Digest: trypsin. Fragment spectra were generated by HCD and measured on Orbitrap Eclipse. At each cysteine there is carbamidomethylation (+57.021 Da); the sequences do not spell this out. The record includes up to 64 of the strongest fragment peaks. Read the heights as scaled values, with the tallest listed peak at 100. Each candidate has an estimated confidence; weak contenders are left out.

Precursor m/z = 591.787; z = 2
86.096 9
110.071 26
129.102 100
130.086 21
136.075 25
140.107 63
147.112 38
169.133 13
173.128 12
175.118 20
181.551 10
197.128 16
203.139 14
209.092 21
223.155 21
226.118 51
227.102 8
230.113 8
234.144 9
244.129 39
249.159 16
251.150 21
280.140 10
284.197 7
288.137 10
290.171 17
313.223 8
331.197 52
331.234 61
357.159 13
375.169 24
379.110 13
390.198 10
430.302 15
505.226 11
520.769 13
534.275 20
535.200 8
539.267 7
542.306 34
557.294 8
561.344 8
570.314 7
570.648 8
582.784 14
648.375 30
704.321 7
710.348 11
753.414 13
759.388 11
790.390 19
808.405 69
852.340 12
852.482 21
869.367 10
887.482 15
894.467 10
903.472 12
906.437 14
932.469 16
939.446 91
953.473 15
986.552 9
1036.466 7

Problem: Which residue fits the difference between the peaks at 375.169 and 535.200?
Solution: It works out to 160.031, which fits cysteine (C) with carbamidomethylation (residue mass 160.031).

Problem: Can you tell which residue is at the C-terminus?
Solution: Lysine, K.

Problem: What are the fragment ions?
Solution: 129.102 y1-H2O, 130.086 y1-NH3, 147.112 y1, 226.118 b2-H2O, 227.102 b2-NH3, 244.129 b2, 284.197 internal VK(prop), 313.223 y2-H2O, 331.234 y2, 357.159 b3-H2O, 375.169 b3, 379.110 internal MCS, 430.302 y3, 534.275 y8++, 535.200 b4, 561.344 y4, 582.784 prec-H2O++, 648.375 y5, 790.390 y6-H2O, 808.405 y6, 852.340 b7, 939.446 y7, 1036.466 b8

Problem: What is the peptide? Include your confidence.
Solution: {"DKMCSMVK(prop)K": "high, 90%"}

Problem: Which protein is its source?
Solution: Small ribosomal subunit protein eS1 (RPS3A, P61247, Homo sapiens), residues 108 to 116.